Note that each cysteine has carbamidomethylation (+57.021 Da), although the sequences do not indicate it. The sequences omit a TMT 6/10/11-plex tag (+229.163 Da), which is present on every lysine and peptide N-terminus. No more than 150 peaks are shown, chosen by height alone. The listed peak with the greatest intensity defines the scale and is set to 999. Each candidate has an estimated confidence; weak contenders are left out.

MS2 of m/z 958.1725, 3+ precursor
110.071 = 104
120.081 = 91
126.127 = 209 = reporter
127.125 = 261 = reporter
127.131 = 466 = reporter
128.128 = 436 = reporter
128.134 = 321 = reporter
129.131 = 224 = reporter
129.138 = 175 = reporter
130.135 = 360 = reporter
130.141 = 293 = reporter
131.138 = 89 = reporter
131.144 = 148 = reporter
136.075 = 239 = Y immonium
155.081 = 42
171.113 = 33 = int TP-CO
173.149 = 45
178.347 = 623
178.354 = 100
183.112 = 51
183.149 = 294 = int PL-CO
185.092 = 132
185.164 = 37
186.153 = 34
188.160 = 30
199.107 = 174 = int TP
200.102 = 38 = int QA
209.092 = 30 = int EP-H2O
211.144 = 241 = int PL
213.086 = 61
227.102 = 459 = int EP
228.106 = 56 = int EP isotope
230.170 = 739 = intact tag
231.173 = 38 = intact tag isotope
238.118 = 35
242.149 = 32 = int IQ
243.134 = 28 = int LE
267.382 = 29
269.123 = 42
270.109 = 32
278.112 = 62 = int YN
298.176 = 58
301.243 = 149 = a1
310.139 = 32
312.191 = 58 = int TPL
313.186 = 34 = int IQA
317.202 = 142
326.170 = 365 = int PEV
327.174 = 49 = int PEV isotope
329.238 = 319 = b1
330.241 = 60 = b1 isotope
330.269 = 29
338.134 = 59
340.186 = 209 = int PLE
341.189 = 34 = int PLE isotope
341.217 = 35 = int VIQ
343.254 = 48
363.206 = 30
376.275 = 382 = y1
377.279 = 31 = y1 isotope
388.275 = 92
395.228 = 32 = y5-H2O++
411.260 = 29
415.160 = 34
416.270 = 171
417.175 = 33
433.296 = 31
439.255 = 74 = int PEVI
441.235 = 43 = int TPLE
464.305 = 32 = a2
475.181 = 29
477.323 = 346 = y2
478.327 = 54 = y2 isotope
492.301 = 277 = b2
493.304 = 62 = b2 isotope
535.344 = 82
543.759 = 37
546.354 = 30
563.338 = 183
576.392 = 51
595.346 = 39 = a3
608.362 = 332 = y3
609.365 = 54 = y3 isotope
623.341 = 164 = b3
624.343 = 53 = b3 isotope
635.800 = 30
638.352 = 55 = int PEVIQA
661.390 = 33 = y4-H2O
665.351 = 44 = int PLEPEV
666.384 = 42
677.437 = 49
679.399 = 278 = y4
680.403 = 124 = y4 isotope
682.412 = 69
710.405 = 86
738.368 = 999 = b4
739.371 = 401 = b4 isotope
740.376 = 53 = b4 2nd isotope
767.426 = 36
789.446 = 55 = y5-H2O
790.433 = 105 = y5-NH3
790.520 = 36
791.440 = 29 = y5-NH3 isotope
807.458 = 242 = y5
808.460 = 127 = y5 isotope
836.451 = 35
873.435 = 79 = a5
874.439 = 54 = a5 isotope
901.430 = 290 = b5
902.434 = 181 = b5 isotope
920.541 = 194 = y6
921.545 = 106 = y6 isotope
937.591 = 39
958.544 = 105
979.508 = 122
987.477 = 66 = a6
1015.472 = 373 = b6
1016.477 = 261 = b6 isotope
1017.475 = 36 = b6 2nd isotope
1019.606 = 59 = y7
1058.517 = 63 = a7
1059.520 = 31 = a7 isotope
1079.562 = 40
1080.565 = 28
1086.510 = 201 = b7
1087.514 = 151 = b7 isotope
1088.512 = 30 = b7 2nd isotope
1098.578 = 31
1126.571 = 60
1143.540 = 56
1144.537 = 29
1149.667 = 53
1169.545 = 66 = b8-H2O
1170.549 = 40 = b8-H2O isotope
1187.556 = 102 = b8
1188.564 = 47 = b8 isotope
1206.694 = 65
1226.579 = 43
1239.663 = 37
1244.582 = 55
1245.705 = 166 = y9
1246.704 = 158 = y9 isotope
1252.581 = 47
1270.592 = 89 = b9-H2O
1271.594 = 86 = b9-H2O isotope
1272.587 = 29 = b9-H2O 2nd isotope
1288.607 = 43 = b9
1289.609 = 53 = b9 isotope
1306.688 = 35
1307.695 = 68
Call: VYMDYNATTPLEPEVIQAMTK (very likely)
Modifications: only the fixed ones
Elemental formula: C123[13C]8H208N26[15N]2O39S2
Mass error: +5.3 ppm
Protein's organism: Homo sapiens
Precursor neutral mass: 2871.496 Da
Probably co-isolated: SVFFGPDFITVTK, charge 2, m/z 958.55; its peaks: 416.270 b2, 563.338 b3, 576.392 y3, 677.437 y4, 710.405 b4, 767.426 b5, 790.520 y5, 937.591 y6, 979.508 b7, 1126.571 b8, 1149.667 y8, 1206.694 y9, 1239.663 b9

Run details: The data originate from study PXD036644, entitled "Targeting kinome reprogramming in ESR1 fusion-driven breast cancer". The study covers Homo sapiens and Mus musculus. Conditions of this sample: material: patient-derived xenograft tumor; clinical group: ER-positive breast cancer; fraction: 05. The protein sample was treated with trypsin for digestion. Acquisition: HCD on LTQ Orbitrap.